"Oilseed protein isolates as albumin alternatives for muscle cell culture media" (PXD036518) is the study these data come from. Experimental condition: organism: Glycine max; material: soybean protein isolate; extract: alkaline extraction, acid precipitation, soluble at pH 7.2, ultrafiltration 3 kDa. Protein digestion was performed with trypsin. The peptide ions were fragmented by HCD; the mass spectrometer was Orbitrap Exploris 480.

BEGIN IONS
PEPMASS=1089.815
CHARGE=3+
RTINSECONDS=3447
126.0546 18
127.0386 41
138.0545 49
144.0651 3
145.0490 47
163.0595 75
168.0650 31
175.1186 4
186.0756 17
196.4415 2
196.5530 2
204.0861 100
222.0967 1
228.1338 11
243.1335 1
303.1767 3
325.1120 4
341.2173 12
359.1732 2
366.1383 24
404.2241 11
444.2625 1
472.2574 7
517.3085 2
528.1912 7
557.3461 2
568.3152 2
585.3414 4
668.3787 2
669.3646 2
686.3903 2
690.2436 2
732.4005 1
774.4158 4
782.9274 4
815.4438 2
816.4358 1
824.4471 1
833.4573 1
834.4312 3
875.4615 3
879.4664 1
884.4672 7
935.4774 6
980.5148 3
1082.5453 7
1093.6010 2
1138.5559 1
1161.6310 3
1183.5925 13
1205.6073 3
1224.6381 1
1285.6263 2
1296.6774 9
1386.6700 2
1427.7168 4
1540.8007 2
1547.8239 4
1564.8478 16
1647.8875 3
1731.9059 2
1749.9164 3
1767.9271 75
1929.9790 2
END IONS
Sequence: LNLMLTFTN[+1702.5813]ITQR, strong
Modifications: an N-glycan of composition HexNAc2Hex8 on N9
Theoretical neutral mass: 3266.4256 Da
Explained intensity: 61%
Backbone bonds with an ion: 10 of 12
Neutral mass: 3266.423 Da
Labelled peaks: 138.0545 (oxonium HexNAc fragment), 144.0651 (oxonium HexNAc fragment), 168.0650 (oxonium HexNAc-2H2O), 175.1186 (y1), 186.0756 (oxonium HexNAc-H2O), 204.0861 (oxonium HexNAc), 228.1338 (b2), 303.1767 (y2), 341.2173 (b3), 359.1732 (internal NLM), 366.1383 (oxonium HexHexNAc), 404.2241 (y3), 444.2625 (a4), 472.2574 (b4), 517.3085 (y4), 528.1912 (oxonium Hex2HexNAc), 557.3461 (a5), 568.3152 (b5-NH3), 585.3414 (b5), 668.3787 (b6-H2O), 669.3646 (y11++), 686.3903 (b6), 732.4005 (y6), 782.9274 (Y0++), 815.4438 (b7-H2O), 816.4358 (b7-NH3), 833.4573 (b7), 879.4664 (y7), 884.4672 (Y1++), 980.5148 (y8), 1093.6010 (y9), 1161.6310 (b10), 1224.6381 (y10), 1564.8478 (Y0), 1767.9271 (Y1)